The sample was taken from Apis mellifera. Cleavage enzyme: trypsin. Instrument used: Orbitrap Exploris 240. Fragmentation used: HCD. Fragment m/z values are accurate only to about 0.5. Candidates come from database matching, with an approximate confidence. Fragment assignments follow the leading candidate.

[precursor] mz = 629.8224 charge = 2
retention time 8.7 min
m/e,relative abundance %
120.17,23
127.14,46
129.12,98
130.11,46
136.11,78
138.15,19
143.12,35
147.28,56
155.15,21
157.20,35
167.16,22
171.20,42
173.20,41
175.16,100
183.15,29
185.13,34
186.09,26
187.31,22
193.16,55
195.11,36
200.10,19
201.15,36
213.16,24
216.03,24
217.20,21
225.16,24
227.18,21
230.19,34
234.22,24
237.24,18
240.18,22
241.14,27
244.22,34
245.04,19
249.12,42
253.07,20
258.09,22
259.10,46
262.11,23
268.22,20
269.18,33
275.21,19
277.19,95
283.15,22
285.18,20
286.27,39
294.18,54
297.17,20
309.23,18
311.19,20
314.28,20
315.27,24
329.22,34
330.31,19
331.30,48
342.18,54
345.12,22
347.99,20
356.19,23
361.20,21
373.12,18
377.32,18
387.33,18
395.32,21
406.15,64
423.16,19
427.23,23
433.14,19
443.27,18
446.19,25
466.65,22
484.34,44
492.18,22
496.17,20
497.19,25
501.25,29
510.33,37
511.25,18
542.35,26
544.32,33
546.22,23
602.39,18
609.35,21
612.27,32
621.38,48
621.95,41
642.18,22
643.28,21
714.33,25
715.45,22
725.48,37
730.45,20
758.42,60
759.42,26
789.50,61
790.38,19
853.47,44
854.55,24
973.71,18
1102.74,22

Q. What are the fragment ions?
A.
m/z 175.16: y1
m/z 501.25: y4
m/z 602.39: y5
m/z 973.71: y8
m/z 1102.74: y9
m/z 286.27: b2
m/z 544.32: b4
m/z 758.42: b6
m/z 157.20: y1-H2O
m/z 285.18: y2-H2O
m/z 268.22: b2-H2O
m/z 269.18: b2-NH3
m/z 129.12: a1
m/z 258.09: a2
m/z 387.33: a3 or y3-NH3
m/z 759.42: b6 M+1

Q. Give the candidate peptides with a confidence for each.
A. {"REEELTPTQR": "99%"}

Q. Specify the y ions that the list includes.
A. y1, y4, y5, y8 and y9.